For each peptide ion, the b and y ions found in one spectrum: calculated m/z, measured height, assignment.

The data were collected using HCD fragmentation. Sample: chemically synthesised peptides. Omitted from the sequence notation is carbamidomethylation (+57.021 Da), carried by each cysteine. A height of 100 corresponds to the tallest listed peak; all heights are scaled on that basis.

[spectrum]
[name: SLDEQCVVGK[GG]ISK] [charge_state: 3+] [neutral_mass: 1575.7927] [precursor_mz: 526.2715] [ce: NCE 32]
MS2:
147.113 ... 14% y1+
201.123 ... 31% b2+
234.145 ... 22% y2+
295.187 ... 3% y4++
316.150 ... 10% b3+
323.698 ... 2% y5++
347.229 ... 19% y3+
373.232 ... 6% y6++
445.193 ... 7% b4+
502.781 ... 2% y8++
566.811 ... 4% y9++
573.251 ... 9% b5+
589.367 ... 13% y4+
631.332 ... 1% y10++
646.388 ... 100% y5+
688.846 ... 6% y11++
733.282 ... 14% b6+
745.457 ... 87% y6+
832.351 ... 3% b7+
844.525 ... 21% y7+
1004.556 ... 18% y8+
1132.614 ... 2% y9+

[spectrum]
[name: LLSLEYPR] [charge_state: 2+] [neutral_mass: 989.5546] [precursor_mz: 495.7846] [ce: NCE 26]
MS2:
227.175 ... 22% b2+
272.172 ... 3% y2+
314.207 ... 5% b3+
382.701 ... 1% y6++
435.235 ... 10% y3+
439.243 ... 2% y7++
564.278 ... 16% y4+
677.362 ... 12% y5+
764.394 ... 100% y6+
877.478 ... 9% y7+

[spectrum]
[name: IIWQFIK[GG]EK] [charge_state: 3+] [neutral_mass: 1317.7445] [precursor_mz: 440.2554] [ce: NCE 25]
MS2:
147.113 ... 5% y1+
227.175 ... 22% b2+
259.650 ... 1% y3++
276.155 ... 8% y2+
316.192 ... 2% y4++
389.727 ... 2% y5++
413.255 ... 5% b3+
453.756 ... 2% y6++
518.293 ... 100% y3+
541.313 ... 22% b4+
546.795 ... 35% y7++
603.338 ... 16% y8++
631.377 ... 32% y4+
688.382 ... 19% b5+
778.446 ... 51% y5+
801.466 ... 2% b6+
906.504 ... 16% y6+
1092.584 ... 1% y7+

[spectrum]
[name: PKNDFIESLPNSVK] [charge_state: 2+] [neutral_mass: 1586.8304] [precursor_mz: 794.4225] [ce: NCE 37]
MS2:
147.113 ... 32% y1+
246.181 ... 11% y2+
333.213 ... 19% y3+
340.198 ... 20% b3+
447.256 ... 8% y4+
455.225 ... 35% b4+
544.309 ... 100% y5+
602.293 ... 24% b5+
657.393 ... 11% y6+
715.377 ... 20% b6+
744.425 ... 15% y7+
844.420 ... 13% b7+
873.468 ... 13% y8+
931.452 ... 20% b8+
986.552 ... 10% y9+
1044.536 ... 24% b9+
1133.620 ... 9% y10+
1248.647 ... 7% y11+